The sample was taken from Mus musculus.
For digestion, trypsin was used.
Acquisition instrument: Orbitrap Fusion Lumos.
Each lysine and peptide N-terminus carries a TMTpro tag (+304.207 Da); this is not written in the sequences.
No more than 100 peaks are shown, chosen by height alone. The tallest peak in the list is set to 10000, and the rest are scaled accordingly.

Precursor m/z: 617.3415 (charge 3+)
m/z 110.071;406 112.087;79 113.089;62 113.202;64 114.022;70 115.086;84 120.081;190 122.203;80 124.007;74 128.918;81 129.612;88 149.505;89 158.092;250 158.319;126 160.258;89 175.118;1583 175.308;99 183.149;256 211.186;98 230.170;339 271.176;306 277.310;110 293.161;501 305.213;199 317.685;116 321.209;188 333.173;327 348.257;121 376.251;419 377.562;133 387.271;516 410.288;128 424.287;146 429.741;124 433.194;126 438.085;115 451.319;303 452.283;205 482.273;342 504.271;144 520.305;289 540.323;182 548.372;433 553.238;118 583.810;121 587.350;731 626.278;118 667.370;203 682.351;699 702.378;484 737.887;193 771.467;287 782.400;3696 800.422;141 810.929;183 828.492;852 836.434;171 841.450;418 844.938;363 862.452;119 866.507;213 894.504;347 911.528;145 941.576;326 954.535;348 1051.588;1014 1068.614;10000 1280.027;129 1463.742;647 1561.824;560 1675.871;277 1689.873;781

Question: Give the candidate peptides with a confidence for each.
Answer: ASGFDPLRDAEVLR
P(correct): 0.99

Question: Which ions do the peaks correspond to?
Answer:
1068.614: y9
782.400: b5
175.118: y1
1051.588: y9-NH3
587.350: y5
682.351: int(PLRDAE)
1463.742: b11
387.271: y3
702.378: y6
376.251: b1
841.450: y7-NH3
954.535: y8-NH3
482.273: int(DPLR)
271.176: y2-NH3
520.305: b3
158.092: y1-NH3
667.370: b4
305.213: whole tag
737.887: y13²⁺
120.081: F immonium
429.741: y7²⁺
583.810: y10-NH3²⁺
348.257: a1
112.087: R-NH3 immonium